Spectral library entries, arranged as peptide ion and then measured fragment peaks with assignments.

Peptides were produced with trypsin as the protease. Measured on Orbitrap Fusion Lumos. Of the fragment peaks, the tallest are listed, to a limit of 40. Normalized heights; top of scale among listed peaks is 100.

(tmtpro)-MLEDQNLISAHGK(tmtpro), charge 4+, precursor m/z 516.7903
110.071 10 H immonium
200.139 6
221.085 7
225.043 14
226.814 12
226.829 10
227.066 6 internal-ED-H2O
239.094 25
244.093 8 internal-DQ
245.077 6 internal-ED
296.135 5 internal-SAH
305.214 12 cleaved tag
323.204 48 y(3)^2
332.108 6
341.109 4
348.257 9
355.070 6
358.134 5 internal-DQN
358.722 8 y(4)^2
359.028 4
402.238 34 y(5)^2
404.283 16
408.260 16 a(1)
436.255 100 b(1)
451.320 18 y(1)
458.780 22 y(6)^2
508.342 64 y(2)
521.346 7 a(2)
549.339 59 b(2)
563.831 5 y(8)-NH3^2
572.344 12 y(8)^2
627.861 5 y(9)-NH3^2
645.402 27 y(3)
678.381 29 b(3)
689.432 4
716.441 7 y(4)
793.409 16 b(4)
803.470 16 y(5)
916.555 4 y(6)
921.467 4 b(5)
Assignment confidence: 99%

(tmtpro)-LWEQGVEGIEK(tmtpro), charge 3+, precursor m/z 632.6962
143.118 10
157.097 6 internal-GV
226.817 22
226.833 4
230.170 6
240.097 5
254.149 4
281.679 7 y(2)-H2O^2
298.103 4
305.214 10 cleaved tag
308.692 5
367.213 11
373.214 4
375.727 4
388.288 5
390.304 8 a(1)
418.298 51 b(1)
431.243 4
450.748 5
451.320 67 y(1)
459.754 27
518.325 6
562.351 15 y(2)-H2O
576.385 4 a(2)
580.362 100 y(2)
604.376 39 b(2)
693.445 11 y(3)
705.423 5 a(3)
733.419 40 b(3)
750.466 33 y(4)
861.481 28 b(4)
879.509 22 y(5)
900.490 5 b(5)-H2O
901.480 7 b(5)-NH3
918.498 62 b(5)
989.577 5 a(6)
1017.566 10 b(6)
1146.610 5 b(7)
1147.619 6 b(7)+i
1203.629 13 b(8)
Assignment confidence: 99%

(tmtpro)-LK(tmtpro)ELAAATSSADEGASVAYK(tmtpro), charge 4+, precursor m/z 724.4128
136.075 5 Y immonium
159.112 5 internal-SV-CO
187.107 5 internal-SV
226.821 29
245.076 10 internal-DE
302.097 9 internal-DEG
305.214 6 cleaved tag
388.593 12
412.271 11
435.951 13
451.320 65 y(1)
469.633 20
486.637 7
490.325 9 b(3)^2
492.640 11
509.642 8
515.646 9
521.651 6
545.331 7
546.866 20 b(4)^2
582.385 47 b(5)^2
614.383 97 y(2)
617.903 60 b(6)^2
653.422 78 b(7)^2
685.420 100 y(3)
694.942 14 b(8)-H2O^2
703.946 62 b(8)^2
738.456 25 b(9)-H2O^2
747.460 21 b(9)^2
781.972 29 b(10)-H2O^2
784.489 13 y(4)
790.977 17 b(10)^2
817.491 22 b(11)-H2O^2
826.496 13 b(11)^2
871.517 14 y(5)
884.009 54 b(12)^2
948.531 22 b(13)^2
977.042 14 b(14)^2
1012.552 5 b(15)^2
1047.071 19 b(16)-H2O^2
Assignment confidence: 99%